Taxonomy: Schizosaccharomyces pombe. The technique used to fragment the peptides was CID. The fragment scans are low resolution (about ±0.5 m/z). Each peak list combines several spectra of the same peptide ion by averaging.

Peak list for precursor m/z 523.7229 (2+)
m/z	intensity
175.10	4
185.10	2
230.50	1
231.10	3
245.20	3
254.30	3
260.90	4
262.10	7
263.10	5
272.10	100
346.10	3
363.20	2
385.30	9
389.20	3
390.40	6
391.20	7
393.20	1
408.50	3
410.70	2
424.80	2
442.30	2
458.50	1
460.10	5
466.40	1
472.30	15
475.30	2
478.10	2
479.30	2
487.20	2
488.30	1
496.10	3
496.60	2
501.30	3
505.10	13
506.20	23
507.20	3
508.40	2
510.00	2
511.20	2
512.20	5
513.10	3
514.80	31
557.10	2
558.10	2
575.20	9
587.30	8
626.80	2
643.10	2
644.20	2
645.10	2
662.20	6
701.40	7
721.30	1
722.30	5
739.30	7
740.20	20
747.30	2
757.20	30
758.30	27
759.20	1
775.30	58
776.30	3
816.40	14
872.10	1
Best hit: DDDNDSIPR 99%
Modified residues: none | Calculated monoisotopic mass: 1045.4312 Da | Explained intensity: 61% | From protein: Uncharacterized protein C119.09c (SPBC119.09c, O42901) | Residues: 178-186 | Taxon: Schizosaccharomyces pombe | Order taken from the database: none
Annotated peaks: 175.10 y1 | 272.10 y2 | 385.30 y3 | 472.30 y4 | 587.30 y5 | 701.40 y6 | 816.40 y7 | 231.10 b2 | 346.10 b3 | 460.10 b4 | 575.20 b5 | 662.20 b6 | 775.30 b7 | 558.10 b5-NH3 | 644.20 b6-H2O | 757.20 b7-H2O | 514.80 p-H2O²⁺ | 776.30 b7 iso1